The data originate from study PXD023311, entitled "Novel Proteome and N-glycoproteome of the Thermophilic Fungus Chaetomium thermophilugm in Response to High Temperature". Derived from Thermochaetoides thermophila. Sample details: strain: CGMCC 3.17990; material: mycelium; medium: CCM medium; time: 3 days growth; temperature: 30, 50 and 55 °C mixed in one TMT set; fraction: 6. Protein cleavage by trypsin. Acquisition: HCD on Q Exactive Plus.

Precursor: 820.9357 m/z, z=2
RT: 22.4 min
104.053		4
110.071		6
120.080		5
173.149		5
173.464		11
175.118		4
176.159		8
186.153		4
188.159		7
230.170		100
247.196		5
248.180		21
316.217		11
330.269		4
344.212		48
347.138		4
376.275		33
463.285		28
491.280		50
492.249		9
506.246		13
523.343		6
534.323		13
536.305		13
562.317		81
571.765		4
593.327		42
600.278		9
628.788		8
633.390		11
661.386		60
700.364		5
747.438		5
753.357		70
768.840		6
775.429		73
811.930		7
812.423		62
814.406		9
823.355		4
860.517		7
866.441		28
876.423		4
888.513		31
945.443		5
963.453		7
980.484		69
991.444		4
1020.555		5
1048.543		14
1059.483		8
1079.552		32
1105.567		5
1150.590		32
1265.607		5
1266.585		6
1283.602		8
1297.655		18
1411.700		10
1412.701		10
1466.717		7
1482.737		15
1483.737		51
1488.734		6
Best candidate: [+229.1629]-NFAVNIC[+57.0215]GC[+57.0215]K[+229.1629] - 99%
Mods: a TMT 6/10/11-plex tag on the N-terminus, carbamidomethylation on C7, carbamidomethylation on C9 and a TMT 6/10/11-plex tag on K10
Calculated mass: 1639.8580 Da
Protein: GMP synthase [glutamine-hydrolyzing] (CTHT_0036600, G0S7K1)
Protein positions: 193-202
Species: Chaetomium thermophilum
Precursor neutral mass: 1639.857 Da
Stretches of unproven order: none
Explained peaks:
m/z 230.17: whole tag
m/z 562.32: b3
m/z 775.43: b5
m/z 753.36: y4
m/z 980.48: y6
m/z 812.42: p-NH3++
m/z 661.39: b4
m/z 491.28: b2
m/z 344.21: b1
m/z 593.33: y3
m/z 376.28: y1
m/z 1150.59: y8
m/z 1079.55: y7
m/z 888.51: b6
m/z 866.44: y5
m/z 463.29: a2
m/z 1297.66: y9
m/z 1048.54: b7
m/z 534.32: a3
m/z 536.31: y2
m/z 316.22: a1
m/z 633.39: a4
m/z 811.93: p-H2O++
m/z 963.45: y6-NH3
m/z 860.52: a6
m/z 120.08: F immonium
m/z 1105.57: b8
m/z 747.44: a5
m/z 1020.56: a7